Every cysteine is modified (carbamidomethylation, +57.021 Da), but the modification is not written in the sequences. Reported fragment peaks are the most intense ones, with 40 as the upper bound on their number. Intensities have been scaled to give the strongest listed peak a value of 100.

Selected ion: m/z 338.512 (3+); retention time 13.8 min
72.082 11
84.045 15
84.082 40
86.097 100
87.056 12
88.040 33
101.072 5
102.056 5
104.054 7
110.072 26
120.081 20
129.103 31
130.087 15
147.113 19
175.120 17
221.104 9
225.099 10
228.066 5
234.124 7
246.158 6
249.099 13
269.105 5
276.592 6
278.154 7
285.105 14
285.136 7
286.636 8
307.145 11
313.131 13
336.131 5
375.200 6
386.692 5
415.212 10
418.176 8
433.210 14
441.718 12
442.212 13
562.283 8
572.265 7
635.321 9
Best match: LQHSLQCK (99%)
Mods: only the fixed ones | Theoretical neutral mass: 1012.5124 Da | Share of listed intensity explained: 54% | Bond coverage: 4 of 7 | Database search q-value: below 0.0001 | Stretches of unproven order: L1-Q2, S4-Q6
Assigned peaks: 86.097 is imm L/I, 84.082 is imm K-NH3, 129.103 is y1-H2O, 110.072 is imm H, 147.113 is y1, 130.087 is y1-NH3, 84.045 is imm Q-NH3, 442.212 is y7-NH3²⁺, 441.718 is y7-H2O²⁺, 307.145 is y2, 635.321 is y5, 418.176 is y3-NH3, 101.072 is imm Q, 386.692 is y6²⁺

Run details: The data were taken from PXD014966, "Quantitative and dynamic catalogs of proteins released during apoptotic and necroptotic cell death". Sample organism: Homo sapiens. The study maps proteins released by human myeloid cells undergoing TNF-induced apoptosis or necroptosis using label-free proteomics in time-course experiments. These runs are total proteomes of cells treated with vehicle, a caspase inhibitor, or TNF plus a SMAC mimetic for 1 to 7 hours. Experimental condition: time: 7 h; method: label-free. The protease here was trypsin. The fragmentation method was HCD.